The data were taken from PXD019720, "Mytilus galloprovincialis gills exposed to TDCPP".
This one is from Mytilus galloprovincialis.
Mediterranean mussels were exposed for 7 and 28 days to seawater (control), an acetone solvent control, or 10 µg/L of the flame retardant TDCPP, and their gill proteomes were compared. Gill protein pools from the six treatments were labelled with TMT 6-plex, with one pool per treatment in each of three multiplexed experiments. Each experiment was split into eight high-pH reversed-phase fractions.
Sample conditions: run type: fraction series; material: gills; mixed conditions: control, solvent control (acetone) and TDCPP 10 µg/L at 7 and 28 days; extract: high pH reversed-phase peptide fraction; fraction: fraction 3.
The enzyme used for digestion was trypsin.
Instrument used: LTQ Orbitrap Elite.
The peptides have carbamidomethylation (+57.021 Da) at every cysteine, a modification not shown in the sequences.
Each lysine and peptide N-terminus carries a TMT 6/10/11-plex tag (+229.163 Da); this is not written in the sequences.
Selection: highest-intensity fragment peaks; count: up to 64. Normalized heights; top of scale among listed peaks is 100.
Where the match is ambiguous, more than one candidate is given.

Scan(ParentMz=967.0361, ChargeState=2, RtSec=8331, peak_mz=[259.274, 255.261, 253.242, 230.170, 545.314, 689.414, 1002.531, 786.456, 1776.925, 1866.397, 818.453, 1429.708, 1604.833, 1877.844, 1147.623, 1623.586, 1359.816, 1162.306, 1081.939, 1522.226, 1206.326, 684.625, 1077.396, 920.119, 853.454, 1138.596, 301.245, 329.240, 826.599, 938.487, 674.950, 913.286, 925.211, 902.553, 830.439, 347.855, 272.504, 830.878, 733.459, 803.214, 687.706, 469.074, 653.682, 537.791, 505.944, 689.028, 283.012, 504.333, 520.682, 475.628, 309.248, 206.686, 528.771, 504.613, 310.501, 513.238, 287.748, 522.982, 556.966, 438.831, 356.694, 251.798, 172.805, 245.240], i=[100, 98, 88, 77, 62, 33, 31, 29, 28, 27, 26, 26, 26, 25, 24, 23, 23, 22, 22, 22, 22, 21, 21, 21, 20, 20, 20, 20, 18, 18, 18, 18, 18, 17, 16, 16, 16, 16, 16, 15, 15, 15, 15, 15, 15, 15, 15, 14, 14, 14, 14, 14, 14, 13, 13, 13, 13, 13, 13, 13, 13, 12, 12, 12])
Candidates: {"VTDLQSELENAQK": "secure, 99%"}
Mods: only the fixed ones | Calculated mass: 1932.0570 Da | Mass error: +0.4 ppm | Intensity explained: 24% | Backbone bonds with an ion: 7 of 12 | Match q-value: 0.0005 | Residues the ladder does not order: T2-D3, L4-Q5, S6-E7, N10-A11, Q12-K13
Explained peaks: 230.170 = cleaved tag, 301.245 = a1, 329.240 = b1, 504.333 = y2, 545.314 = b3, 689.414 = y4, 786.456 = b5, 818.453 = y5, 1002.531 = b7, 1147.623 = y8, 1604.833 = y12